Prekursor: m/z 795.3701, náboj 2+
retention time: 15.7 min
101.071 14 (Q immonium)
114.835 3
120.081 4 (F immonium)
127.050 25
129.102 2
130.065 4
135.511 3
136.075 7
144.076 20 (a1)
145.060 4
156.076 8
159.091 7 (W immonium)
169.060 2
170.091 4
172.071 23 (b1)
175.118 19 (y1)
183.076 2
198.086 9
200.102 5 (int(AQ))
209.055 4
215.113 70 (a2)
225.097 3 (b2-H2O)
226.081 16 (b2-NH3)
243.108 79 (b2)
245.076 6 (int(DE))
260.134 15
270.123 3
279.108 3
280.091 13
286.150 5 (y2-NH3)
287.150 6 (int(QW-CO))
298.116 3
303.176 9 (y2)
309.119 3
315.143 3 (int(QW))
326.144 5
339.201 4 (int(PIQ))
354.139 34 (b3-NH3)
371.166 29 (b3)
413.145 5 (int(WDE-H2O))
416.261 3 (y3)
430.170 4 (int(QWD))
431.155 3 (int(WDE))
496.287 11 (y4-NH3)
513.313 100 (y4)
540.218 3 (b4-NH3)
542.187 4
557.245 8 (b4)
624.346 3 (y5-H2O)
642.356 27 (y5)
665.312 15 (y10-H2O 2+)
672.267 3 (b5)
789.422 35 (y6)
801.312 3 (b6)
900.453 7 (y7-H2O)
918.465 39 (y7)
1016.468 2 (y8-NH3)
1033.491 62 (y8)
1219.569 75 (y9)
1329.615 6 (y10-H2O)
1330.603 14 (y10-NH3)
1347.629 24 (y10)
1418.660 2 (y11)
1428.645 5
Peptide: (cam)-NAQWDEFEPIQR
Probability: 80%
Precursor neutral mass: 1588.726 Da

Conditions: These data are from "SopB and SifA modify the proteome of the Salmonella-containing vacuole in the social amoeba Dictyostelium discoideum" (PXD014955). Species in the dataset: Dictyostelium discoideum and Salmonella enterica subsp. enterica serovar Typhimurium str. 14028S. Sample details: fraction: gel slice 7. Protein digestion was performed with trypsin. Tandem mass spectra were obtained on Q Exactive by means of HCD fragmentation.